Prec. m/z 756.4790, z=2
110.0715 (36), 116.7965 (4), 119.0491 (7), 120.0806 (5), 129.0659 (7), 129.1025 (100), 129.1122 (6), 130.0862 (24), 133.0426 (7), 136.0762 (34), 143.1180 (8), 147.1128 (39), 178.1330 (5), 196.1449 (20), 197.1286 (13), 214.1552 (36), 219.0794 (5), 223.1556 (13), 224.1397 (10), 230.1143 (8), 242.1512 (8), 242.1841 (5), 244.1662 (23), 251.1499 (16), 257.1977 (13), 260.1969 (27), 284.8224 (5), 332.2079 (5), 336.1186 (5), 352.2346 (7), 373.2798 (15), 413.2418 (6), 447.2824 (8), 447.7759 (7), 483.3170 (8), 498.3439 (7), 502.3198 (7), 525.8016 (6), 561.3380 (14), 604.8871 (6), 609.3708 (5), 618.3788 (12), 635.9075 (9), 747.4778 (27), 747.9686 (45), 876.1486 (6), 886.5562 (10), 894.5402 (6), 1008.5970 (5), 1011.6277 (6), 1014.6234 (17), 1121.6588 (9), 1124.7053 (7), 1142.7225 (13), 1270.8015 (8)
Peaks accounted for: 129.1025 is y1-18; 130.0862 is y1-17; 147.1128 is y1; 214.1552 is a2; 224.1397 is b2-18; 230.1143 is int. QT; 242.1512 is b2; 242.1841 is y2-18; 257.1977 is int. KK; 260.1969 is y2; 352.2346 is b3-18; 373.2798 is y3; 413.2418 is int. ALVE; 447.2824 is b8-18^2+; 447.7759 is b8-17^2+; 498.3439 is b4; 502.3198 is y4; 561.3380 is b10-18^2+; 609.3708 is b5-17; 618.3788 is b11-17^2+; 635.9075 is y11^2+; 747.4778 is parent-18^2+; 747.9686 is parent-17^2+; 886.5562 is y8; 894.5402 is b8-17; 1014.6234 is y9; 1121.6588 is b10-18; 1124.7053 is y10-18; 1142.7225 is y10; 1270.8015 is y11
Best hit: QIKKQTALVELLK (99%)
Chemical formula: C69H126N18O19; Theoretical neutral mass: 1510.9447 Da; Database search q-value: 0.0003; Protein match: Albumin (ALB, P02769); Location: 545-557; Taxon: Bos taurus; Precursor neutral mass: 1510.943 Da; Order not shown by the fragments: Q1-I2, T6-V9

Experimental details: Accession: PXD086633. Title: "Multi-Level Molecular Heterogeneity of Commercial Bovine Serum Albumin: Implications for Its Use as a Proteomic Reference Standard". The sample analysed here came from Bos taurus. Sample conditions: material: commercial serum albumin preparation; commercial source: Merck-Sigma; extract: reduced, carbamidomethylated, trypsin digest. Protein cleavage by trypsin. The peptide ions were fragmented by HCD; the mass spectrometer was Q Exactive.